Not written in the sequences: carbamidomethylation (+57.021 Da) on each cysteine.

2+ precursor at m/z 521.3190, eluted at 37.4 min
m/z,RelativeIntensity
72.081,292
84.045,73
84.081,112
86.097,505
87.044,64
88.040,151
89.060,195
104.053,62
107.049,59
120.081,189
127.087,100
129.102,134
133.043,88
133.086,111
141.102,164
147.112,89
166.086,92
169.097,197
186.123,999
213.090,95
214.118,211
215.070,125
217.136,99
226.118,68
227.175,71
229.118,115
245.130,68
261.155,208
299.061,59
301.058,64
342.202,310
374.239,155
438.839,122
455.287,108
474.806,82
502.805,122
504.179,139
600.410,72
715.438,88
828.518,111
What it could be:
- NVLDLLLNK, 99%
Modifications: none; Matched intensity: 60%; Bonds covered: 6 of 8; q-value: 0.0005; Species: Plasmodium falciparum; Neutral mass: 1040.623 Da; Stretches of unproven order: N1-V2
Annotated peaks: 72.081 -> imm(V), 84.081 -> imm(K-NH3), 86.097 -> imm(L/I), 88.040 -> imm(D), 129.102 -> y1-H2O, 147.112 -> y1, 186.123 -> a2, 214.118 -> b2, 227.175 -> LL internal, 229.118 -> LD internal, 261.155 -> y2, 342.202 -> LDL internal, 374.239 -> y3, 455.287 -> y8-H2O++, 600.410 -> y5, 715.438 -> y6, 828.518 -> y7

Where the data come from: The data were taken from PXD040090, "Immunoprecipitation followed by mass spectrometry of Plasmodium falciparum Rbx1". Species: Plasmodium falciparum 3D7. Conditions of this sample: genotype: episomal PfRbx1-myc expression; treatment: Myc-Trap immunoprecipitation; extract: anti-Myc immunoprecipitate eluate. Proteins were subjected to digestion with trypsin. Recorded with HCD fragmentation (instrument: Q Exactive HF).